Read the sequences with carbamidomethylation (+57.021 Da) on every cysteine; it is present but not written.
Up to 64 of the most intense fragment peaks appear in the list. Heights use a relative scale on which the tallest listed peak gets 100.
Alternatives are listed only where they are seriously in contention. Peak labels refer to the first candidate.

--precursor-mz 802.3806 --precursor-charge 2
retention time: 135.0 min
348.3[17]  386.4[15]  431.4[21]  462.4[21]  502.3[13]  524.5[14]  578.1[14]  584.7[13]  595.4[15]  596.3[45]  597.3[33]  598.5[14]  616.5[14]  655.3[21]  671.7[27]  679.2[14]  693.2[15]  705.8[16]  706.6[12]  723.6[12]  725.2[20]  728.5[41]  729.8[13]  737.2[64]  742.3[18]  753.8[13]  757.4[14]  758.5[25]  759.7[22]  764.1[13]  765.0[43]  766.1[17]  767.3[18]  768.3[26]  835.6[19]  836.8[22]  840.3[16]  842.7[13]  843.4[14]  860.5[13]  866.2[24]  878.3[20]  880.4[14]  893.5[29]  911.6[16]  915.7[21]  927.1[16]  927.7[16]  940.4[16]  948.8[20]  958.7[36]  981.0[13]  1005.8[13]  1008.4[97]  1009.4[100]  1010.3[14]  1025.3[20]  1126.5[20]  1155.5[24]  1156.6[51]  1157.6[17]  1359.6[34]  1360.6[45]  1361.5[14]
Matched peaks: 911.6 = y8 | 1008.4 = y9 | 1155.5 = y10 | 596.3 = b5 | 693.2 = b6 | 1359.6 = b12 | 578.1 = b5-H2O
Proposed sequence: DVSFFPTDDTSFLL (probable, 90%)
Chemical formula: C75H106N14O25; Calculated monoisotopic mass: 1602.7454 Da; Share of listed intensity explained: 16%; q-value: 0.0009; Species: Schizosaccharomyces pombe; Neutral mass: 1602.747 Da; Order taken from the database: D1-F4, T7-F12

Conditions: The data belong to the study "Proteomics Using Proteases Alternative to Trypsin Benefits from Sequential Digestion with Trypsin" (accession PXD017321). Species: Schizosaccharomyces pombe OY26. Sample details: strain: oy26; material: whole cell lysate; extract: in-gel digest with AspN. Proteolysis was carried out with Asp-N. Instrument = LTQ Orbitrap Elite; fragmentation = CID. Expect fragment mass errors of up to 0.5 m/z.